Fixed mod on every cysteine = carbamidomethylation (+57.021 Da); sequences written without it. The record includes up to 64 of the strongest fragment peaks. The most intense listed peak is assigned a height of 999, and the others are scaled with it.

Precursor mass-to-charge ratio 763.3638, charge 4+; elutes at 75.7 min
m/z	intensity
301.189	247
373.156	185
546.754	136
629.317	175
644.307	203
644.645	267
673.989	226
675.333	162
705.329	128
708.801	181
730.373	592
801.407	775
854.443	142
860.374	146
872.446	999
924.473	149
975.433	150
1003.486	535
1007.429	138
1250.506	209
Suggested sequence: TADSDRDVFNEKPSKEEVMAATQAEGPK [high, 90%]
Molecular formula: C127H204N36O49S
Monoisotopic mass: 3049.4299 Da
Explained intensity: 69%
Bonds covered: 10 of 27
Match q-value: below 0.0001
Protein match: Peptidylprolyl isomerase domain and WD repeat-containing protein 1 (Ppwd1, Q8CEC6)
Stretches of unproven order: T1-D5, R6-V8, N10-E11, K12-V18, Q23-E25, G26-K28
Labelled peaks:
301.189	247	y3
373.156	185	none
546.754	136	none
629.317	175	y6
644.307	203	none
644.645	267	none
673.989	226	none
675.333	162	none
705.329	128	none
708.801	181	none
730.373	592	y7
801.407	775	y8
854.443	142	y23+++
860.374	146	b8
872.446	999	y9
924.473	149	none
975.433	150	none
1003.486	535	y10
1007.429	138	b9
1250.506	209	b11

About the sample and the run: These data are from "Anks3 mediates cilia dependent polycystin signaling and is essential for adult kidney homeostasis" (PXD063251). Source species: Mus musculus. The sample: strain: Pkd1 flox/flox; Pax8rtTA; TetOCre; material: primary kidney cell culture; extract: anti-Anks3 immunoprecipitate, 75 kDa gel band. For digestion, trypsin was used. Run on Q Exactive Plus.